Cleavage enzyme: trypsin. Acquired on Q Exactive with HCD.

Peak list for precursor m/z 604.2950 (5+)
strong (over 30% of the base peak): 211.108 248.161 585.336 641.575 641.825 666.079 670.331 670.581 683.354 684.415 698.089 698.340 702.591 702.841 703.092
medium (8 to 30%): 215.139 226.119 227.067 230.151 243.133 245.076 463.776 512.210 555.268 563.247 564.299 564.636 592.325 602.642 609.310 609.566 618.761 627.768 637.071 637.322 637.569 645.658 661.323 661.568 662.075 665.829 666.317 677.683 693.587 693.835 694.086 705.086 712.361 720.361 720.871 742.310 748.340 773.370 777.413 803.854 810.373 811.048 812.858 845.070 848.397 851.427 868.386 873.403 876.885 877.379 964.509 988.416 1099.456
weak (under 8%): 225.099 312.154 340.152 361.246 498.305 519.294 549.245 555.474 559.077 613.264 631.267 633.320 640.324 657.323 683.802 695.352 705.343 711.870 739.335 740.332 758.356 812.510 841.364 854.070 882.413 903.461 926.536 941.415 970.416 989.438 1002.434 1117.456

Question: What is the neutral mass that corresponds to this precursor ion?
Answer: Subtract 1.00728 from the m/z and multiply the result by 5: 3016.439 Da.

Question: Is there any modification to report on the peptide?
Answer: Yes, the peptide is modified: cyclisation to pyroglutamate on the N-terminus.

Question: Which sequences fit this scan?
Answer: (pyro)-QVEDERTELEDHLQEEQNKVSHLTK (99%)

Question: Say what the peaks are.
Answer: {"248.161": "y2", "361.246": "y3", "498.305": "y4", "585.336": "y5", "684.415": "y6", "812.510": "y7", "926.536": "y8", "463.776": "y8²⁺", "592.325": "y10²⁺", "720.871": "y12²⁺", "777.413": "y13²⁺", "564.299": "y14³⁺", "903.461": "y15²⁺", "602.642": "y15³⁺", "645.658": "y16³⁺", "683.354": "y17³⁺", "211.108": "b2", "340.152": "b3", "740.332": "b6", "841.364": "b7", "970.416": "b8", "230.151": "y2-H2O", "519.294": "y9-NH3²⁺", "711.870": "y12-H2O²⁺", "712.361": "y12-NH3²⁺", "312.154": "a3", "564.636": "y14³⁺+i"}

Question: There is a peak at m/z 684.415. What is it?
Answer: Ion: y6. m/z: 684.415. Corresponds to the last 6 residues (VSHLTK), charge 1+.

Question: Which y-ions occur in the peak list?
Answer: y2, y3, y4, y5, y6, y7, y8, y10, y12, y13, y14, y15, y16 and y17.

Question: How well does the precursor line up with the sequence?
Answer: The mass error is +0.4 ppm, as the calculated m/z is 604.2948.